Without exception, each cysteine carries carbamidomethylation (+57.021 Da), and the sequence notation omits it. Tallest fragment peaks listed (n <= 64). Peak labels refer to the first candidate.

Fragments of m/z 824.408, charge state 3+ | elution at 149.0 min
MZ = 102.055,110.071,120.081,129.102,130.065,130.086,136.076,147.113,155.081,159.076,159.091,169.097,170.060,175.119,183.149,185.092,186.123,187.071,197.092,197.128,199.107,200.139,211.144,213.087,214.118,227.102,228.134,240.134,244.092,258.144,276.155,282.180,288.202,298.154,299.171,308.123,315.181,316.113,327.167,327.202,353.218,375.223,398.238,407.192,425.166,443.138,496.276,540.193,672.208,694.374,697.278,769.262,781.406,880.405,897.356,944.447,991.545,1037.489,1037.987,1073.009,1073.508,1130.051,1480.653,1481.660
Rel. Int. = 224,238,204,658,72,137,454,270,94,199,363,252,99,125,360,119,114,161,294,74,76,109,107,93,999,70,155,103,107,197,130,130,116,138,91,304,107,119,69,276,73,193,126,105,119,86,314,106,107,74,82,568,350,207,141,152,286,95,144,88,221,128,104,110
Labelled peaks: y1+ +K = 147.113, y2+ +E = 276.155, y3+ +V = 375.223, y6+ +GYV = 694.374, y7+ +S = 781.406, y9+ +PI = 991.545, y9++ = 496.276, y17++ = 880.405, y18++ +K = 944.447, y19++ +W = 1037.489, y20++ +A = 1073.009, b2+ +VN = 214.118, b3+ +L = 327.202, b4+ +A = 398.238, y1-H2O+ = 129.102, y1-NH3+ = 130.086, y2-H2O+ = 258.144, b2-NH3+ = 197.092, a2+ = 186.123, PI-CO internal = 183.149, PD-CO internal = 185.092, NL-CO internal = 200.139, PI internal = 211.144, PD internal = 213.087, NL internal = 228.134, NLA internal = 299.171, SGY internal = 308.123, WK internal = 315.181, SGYV internal = 407.192, PPDD internal = 425.166, PDDD internal = 443.138, PPDDD internal = 540.193, imm. E = 102.055, imm. Y = 136.076, imm. W = 159.091, y19++ isotope = 1037.987, y20++ isotope = 1073.508
Hits:
  VNLAWKPPDDDGGDPISGYVVEK (0.99)
Matched intensity: 69%
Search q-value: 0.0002
Source protein: non-specific serine/threonine protein kinase (bma-unc-22, A0A0K0JSP5)
Position in protein: 1903-1925
Species: Brugia malayi
Order not shown by the fragments: V1-N2, P7-D14, P15-I16, G18-V20

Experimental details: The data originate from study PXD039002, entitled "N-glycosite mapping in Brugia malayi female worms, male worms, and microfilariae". Organism(s): Brugia malayi. Sample details: material: whole worms; time: adult male; treatment: PNGase F deglycosylation in 18O water; extract: total tryptic peptides (no enrichment). Proteolysis: trypsin. These spectra were measured on Q Exactive.